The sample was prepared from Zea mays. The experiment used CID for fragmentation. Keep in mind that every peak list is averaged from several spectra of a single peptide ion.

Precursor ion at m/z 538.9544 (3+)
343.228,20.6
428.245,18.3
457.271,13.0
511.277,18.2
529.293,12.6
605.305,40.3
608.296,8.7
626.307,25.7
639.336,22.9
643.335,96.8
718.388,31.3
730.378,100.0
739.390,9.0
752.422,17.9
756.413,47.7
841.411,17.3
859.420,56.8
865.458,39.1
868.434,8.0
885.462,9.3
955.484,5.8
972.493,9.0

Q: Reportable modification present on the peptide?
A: No.

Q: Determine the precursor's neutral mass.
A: From (m/z − 1.00728) × 3 we get 1613.841 Da.

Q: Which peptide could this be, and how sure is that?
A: KGELTNLESWNPVK, 99%

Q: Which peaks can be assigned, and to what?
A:
343.228  y3+
457.271  y4+
730.378  y6+
859.420  y7+
428.245  b4+
529.293  b5+
643.335  b6+
756.413  b7+
885.462  b8+
972.493  b9+
841.411  y7-H2O+
511.277  b5-H2O+
626.307  b6-NH3+
739.390  b7-NH3+
868.434  b8-NH3+

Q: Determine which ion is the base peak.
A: You are looking at y6+ at m/z 730.378, which corresponds to the last 6 residues (SWNPVK), charge 1+.

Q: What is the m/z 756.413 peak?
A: m/z 756.413 is identified as b7+, representing the first 7 residues (KGELTNL), charge 1+.